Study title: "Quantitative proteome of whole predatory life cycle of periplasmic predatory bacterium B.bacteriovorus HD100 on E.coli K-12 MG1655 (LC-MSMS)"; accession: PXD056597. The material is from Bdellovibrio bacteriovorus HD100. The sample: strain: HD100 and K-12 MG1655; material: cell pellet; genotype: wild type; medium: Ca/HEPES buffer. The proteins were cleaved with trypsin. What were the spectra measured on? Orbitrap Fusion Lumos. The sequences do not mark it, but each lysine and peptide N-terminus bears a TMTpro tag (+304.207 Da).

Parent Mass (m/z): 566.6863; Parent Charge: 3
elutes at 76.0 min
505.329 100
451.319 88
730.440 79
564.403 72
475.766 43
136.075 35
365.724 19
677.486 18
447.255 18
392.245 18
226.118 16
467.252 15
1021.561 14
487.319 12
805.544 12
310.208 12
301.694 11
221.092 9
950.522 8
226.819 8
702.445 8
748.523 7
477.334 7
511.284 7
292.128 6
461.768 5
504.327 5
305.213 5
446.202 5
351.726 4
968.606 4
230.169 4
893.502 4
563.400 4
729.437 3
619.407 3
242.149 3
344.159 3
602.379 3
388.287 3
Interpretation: SLPQYGALLK (prob. 0.99)
PTMs: only the fixed ones | Error: -0.1 ppm | Share of listed intensity explained: 76% | Cleavages seen: 9 of 9 | Protein: Uncharacterized protein (Bd2573, Q6MK40) | Position in protein: 74-83 | Taxon: Bdellovibrio bacteriovorus | Measured neutral mass: 1697.037 Da
Annotated peaks:
y(1)	451.32
y(2)	564.40
y(3)	677.49
y(4)	748.52
y(5)	805.54
y(6)	968.61
b(1)	392.25
b(2)	505.33
b(3)	602.38
b(4)	730.44
b(5)	893.50
b(6)	950.52
b(7)	1021.56
b(2)-18	487.32
a(2)	477.33
a(4)	702.45
YG internal	221.09
PQ internal	226.12
GAL internal	242.15
QY internal	292.13
PQYG internal	446.20
immonium Y	136.08
cleaved tag	305.21